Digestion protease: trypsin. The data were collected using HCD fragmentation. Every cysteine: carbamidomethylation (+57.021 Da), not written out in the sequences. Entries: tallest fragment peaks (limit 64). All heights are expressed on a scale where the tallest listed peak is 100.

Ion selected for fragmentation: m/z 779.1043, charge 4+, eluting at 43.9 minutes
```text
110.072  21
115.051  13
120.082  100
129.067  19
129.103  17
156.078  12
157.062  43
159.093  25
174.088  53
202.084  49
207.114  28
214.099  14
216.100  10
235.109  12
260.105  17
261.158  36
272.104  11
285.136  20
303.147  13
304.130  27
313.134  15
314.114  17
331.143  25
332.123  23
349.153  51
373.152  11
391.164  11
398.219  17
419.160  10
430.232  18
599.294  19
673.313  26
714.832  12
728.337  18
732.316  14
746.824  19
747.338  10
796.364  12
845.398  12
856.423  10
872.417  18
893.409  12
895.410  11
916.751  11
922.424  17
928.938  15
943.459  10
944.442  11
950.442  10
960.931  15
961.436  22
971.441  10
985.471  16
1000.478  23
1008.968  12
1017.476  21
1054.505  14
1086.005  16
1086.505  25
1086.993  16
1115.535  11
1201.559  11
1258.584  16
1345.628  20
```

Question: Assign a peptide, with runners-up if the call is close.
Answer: NSFSSSWFHLNTNVM[Oxidation]SGSNGSKENSHNK
Posterior probability: 99%

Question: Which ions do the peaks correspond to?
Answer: y2 261.16, y3 398.22, y5 599.29, y6 728.34, y7 856.42, y8 943.46, y9 1000.48, y11 1201.56, y12 1258.58, y13 1345.63, y13^2 673.31, y14^2 746.82, y15^2 796.36, y18^2 960.93, y19^2 1017.48, y20^2 1086.01, y24^3 893.41, y25^3 922.42, y26^3 971.44, b2 202.08, b3 349.15, y1-H2O 129.10, y14-CH4SO^2 714.83, y17-NH3^2 895.41, y18-CH4SO^2 928.94, y19-CH4SO^2 985.47, y19-NH3^2 1008.97, b3-H2O 331.14, b3-NH3 332.12, b4-NH3 419.16, a2 174.09, int(SF-CO) 207.11, int(NT) 216.10, int(SF) 235.11, int(FH) 285.14, int(VM[Oxidation]SG) 391.16, immonium H 110.07, immonium F 120.08, immonium W 159.09, y18^2 iso1 961.44, y20^2 iso1 1086.51

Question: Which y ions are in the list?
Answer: y2, y3, y5, y6, y7, y8, y9, y11, y12, y13, y14, y15, y18, y19, y20, y24, y25 and y26.

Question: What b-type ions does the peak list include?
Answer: b2 and b3.

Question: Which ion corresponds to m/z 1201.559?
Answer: m/z 1201.559 represents y11, namely the last 11 residues (SNGSKENSHNK), charge 1+.

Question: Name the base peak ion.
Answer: The annotation at m/z 120.082 is immonium F, which stands for the immonium ion of phenylalanine.